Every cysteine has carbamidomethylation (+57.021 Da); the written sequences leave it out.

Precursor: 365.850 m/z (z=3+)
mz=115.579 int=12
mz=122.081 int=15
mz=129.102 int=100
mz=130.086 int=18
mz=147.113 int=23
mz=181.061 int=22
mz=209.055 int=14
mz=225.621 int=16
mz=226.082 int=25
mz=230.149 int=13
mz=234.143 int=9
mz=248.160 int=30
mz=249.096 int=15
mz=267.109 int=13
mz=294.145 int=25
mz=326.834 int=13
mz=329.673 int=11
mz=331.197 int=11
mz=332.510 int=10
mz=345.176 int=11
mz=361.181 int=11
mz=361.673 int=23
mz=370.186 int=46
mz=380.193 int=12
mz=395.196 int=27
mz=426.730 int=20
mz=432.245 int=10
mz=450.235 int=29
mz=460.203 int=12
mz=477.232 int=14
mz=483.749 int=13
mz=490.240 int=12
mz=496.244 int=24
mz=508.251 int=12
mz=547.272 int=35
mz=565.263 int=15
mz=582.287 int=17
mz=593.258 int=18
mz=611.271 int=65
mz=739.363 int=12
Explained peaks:
y1 147.113
y2 248.160
y3 395.196
y4 496.244
y5 611.271
y6 739.363
y6++ 370.186
y7++ 426.730
y8++ 483.749
y1-H2O 129.102
y1-NH3 130.086
y2-H2O 230.149
y2-H2O++ 115.579
y3-CH4SO 331.197
y4-CH4SO 432.245
y5-CH4SO 547.272
y5-H2O 593.258
y6-H2O++ 361.181
y6-NH3++ 361.673
b2-H2O 226.082
b5-H2O 582.287
internal-KDT 345.176
Call: ENLKDTM[Oxidation]TK - 99%
Formula: C44H78N12O18S
Theoretical neutral mass: 1094.5278 Da
Matched intensity: 68%
Bonds covered: 8 of 8
From protein: CD151 antigen (CD151, P48509)
Protein positions: 124-132
Taxon: Homo sapiens
Observed mass: 1094.528 Da
Order not fixed by the main ion series: none

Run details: The analysed material came from Homo sapiens. Proteins were subjected to digestion with trypsin. The experiment used HCD for fragmentation.